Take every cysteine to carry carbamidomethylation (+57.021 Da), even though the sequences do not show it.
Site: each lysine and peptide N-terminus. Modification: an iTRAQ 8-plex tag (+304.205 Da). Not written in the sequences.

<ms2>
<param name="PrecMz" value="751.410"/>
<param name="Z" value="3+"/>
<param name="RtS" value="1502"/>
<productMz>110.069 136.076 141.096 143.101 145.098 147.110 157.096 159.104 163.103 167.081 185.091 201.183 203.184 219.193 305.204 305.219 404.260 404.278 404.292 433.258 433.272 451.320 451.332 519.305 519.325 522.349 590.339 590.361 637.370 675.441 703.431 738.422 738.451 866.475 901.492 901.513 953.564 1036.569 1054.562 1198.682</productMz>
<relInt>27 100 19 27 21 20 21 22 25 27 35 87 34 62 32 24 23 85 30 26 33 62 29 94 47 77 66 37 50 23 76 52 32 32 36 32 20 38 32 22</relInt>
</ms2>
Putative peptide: VN[Deamidated]ALYSTPSIYTDAK
P(correct): 95%
Runners-up: VN[Deamidated]ALYSTPSLYTDAK [5%]
Monoisotopic mass: 2251.2197 Da
Backbone bonds with an ion: 11 of 14
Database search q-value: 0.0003
Explained peaks, assuming the first: 136.08 immonium Y, 157.10 PS-CO internal, 167.08 PS-H2O internal, 185.09 PS internal, 404.28 b1, 451.32 y1, 519.31 b2, 522.35 y2, 590.34 b3, 637.37 y3, 703.43 b4, 738.42 y4, 866.48 b5, 901.49 y5, 1036.57 b7-H2O, 1054.56 b7, 1198.68 y8

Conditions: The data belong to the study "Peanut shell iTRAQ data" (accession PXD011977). Source species: Arachis hypogaea. Sample conditions: run type: fraction series; material: shell; extract: high-pH reversed-phase peptide fraction; itraq channels: mixed treatment conditions. Enzymatic digestion was performed using trypsin. Instrument | TripleTOF 5600.